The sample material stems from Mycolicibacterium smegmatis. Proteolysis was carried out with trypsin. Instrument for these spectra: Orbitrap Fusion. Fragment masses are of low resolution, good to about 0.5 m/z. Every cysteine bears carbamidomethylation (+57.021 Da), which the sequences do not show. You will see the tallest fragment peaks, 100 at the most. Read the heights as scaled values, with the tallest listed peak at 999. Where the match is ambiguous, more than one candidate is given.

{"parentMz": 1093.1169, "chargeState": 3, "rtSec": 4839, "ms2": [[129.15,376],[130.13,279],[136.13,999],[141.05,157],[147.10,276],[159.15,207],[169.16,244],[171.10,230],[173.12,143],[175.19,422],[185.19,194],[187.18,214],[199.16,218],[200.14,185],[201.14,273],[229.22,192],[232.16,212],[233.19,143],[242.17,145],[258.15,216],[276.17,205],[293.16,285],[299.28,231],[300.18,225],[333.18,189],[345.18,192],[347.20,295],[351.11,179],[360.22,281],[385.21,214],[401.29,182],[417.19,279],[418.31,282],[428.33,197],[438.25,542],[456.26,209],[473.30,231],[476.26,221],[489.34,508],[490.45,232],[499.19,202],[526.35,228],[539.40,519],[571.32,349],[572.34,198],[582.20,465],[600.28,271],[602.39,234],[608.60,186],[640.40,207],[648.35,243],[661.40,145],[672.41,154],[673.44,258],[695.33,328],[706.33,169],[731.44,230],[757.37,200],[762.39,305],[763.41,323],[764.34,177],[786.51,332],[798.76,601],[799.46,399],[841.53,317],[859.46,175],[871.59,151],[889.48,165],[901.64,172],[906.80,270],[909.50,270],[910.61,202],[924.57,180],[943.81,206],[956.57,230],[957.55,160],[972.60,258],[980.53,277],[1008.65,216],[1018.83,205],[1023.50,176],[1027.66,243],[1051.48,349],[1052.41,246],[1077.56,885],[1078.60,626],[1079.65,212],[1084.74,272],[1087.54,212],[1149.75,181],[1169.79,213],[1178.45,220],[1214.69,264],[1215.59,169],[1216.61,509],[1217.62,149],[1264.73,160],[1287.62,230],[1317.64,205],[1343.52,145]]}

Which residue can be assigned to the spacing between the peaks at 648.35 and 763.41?
The two peaks differ by 115.06; this matches aspartate (D), residue mass 115.03.

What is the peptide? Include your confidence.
{"NGHEPIDCGAYEYDADDDYPAFCIAAAEK": "99%"}

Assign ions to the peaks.
129.15 y1-18
136.13 immonium Y
147.10 y1
258.15 y2-18
276.17 y2
347.20 y3
401.29 y4-17
418.31 y4
438.25 b4
489.34 y5
526.35 b10^2+
539.40 y10^2+
602.39 y6
648.35 b6
672.41 b12^2+
762.39 y7
763.41 b7
764.34 b7 isotope
909.50 y8
910.61 y8 isotope
980.53 y9
1023.50 a10 or y18-18^2+
1051.48 b10
1052.41 b10 isotope
1077.56 y10
1078.60 y10 isotope
1149.75 y20^2+ or b20^2+
1343.52 b12